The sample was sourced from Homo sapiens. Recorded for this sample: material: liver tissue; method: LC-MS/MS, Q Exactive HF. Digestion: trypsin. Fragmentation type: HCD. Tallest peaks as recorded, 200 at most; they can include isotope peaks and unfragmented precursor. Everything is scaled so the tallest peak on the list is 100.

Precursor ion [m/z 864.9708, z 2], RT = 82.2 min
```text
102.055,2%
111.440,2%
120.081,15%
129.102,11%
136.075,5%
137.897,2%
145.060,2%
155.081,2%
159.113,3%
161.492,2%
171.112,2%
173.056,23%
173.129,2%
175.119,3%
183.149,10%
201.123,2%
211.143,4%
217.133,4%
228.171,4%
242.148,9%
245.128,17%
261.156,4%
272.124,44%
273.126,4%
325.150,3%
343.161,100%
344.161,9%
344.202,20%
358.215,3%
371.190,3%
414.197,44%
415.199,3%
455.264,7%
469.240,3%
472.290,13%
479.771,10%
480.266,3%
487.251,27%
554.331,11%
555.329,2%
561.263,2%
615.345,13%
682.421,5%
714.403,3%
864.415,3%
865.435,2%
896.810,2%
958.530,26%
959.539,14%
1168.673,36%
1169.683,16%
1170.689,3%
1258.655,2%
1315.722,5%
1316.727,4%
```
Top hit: (+43.01)-EVAAFPLPFVKPENK
Match confidence: 0.99
Chemical formula: C82H125N19O22 | Calculated monoisotopic mass: 1727.9247 Da | Mass error: +1.4 ppm | Matched intensity: 86% | Backbone bonds with an ion: 9 of 14 | Protein match: Glycine dehydrogenase (decarboxylating), mitochondrial (GLDC, P23378) | Location: 967-981 | Organism: Homo sapiens
Identified fragments:
261.16,y2+
487.25,y4+
615.35,y5+
958.53,y8+
479.77,y8++
1168.67,y10+
173.06,b1+
272.12,b2+
343.16,b3+
414.20,b4+
561.26,b5+
129.10,y1-H2O+
469.24,y4-H2O+
325.15,b3-H2O+
145.06,a1+
171.11,int(VA)
183.15,int(PL-CO)
211.14,int(PL)
217.13,int(FP-CO)
228.17,int(VK)
242.15,int(VAA)
245.13,int(FP)
455.26,int(FPLP)
472.29,int(PFVK)
554.33,int(PLPFV)
102.06,Imm-E
120.08,Imm-F
273.13,b2+ isotope
344.16,b3+ isotope
415.20,b4+ isotope
959.54,y8+ isotope
1169.68,y10+ isotope
1170.69,y10+ 2nd isotope